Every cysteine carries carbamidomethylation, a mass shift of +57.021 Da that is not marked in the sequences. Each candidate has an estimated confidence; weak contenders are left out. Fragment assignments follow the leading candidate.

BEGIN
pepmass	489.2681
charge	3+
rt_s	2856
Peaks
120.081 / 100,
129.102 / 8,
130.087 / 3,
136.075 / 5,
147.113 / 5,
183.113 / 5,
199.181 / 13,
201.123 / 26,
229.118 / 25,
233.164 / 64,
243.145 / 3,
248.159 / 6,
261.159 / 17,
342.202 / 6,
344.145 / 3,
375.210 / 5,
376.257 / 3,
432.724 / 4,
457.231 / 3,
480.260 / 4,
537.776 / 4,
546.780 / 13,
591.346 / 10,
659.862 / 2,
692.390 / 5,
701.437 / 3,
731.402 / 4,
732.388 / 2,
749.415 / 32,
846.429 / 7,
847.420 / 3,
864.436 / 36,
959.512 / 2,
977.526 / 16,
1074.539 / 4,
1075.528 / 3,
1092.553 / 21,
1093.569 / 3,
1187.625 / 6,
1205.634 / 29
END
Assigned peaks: 120.08 is imm. F, 129.10 is y1-18, 130.09 is y1-17, 147.11 is y1, 201.12 is int ID-28, 229.12 is int ID, 233.16 is a2, 243.15 is b2-18, 248.16 is y2, 261.16 is b2, 342.20 is int LID, 344.15 is int DLD, 375.21 is y7^2, 376.26 is y3, 432.72 is y8^2, 457.23 is int IDLD, 480.26 is y9-18^2, 537.78 is y10-18^2, 546.78 is y10^2, 591.35 is y5, 659.86 is y12^2, 692.39 is y6, 731.40 is y7-18, 732.39 is y7-17, 749.42 is y7, 846.43 is y8-18, 847.42 is y8-17, 864.44 is y8, 959.51 is y9-18, 977.53 is y9, 1074.54 is y10-18, 1075.53 is y10-17, 1092.55 is y10, 1187.63 is y11-18, 1205.63 is y11
Leading candidate: FLIDLDGTTNKTK 0.99
Formula: C65H108N16O22; Theoretical neutral mass: 1464.7824 Da; Error: +0.0 ppm; Explained intensity: 94%; Bonds covered: 11 of 12; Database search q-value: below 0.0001; Organism: Sordaria macrospora; Order taken from the database: T9-N10

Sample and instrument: Sample organism: Sordaria macrospora. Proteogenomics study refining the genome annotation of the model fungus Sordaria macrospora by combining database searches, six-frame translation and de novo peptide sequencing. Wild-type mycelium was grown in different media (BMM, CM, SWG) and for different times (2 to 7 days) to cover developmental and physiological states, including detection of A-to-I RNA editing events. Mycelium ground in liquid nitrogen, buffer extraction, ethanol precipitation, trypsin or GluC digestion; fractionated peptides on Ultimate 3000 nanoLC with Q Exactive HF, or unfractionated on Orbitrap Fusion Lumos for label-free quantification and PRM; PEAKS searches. Protease for the digest: trypsin.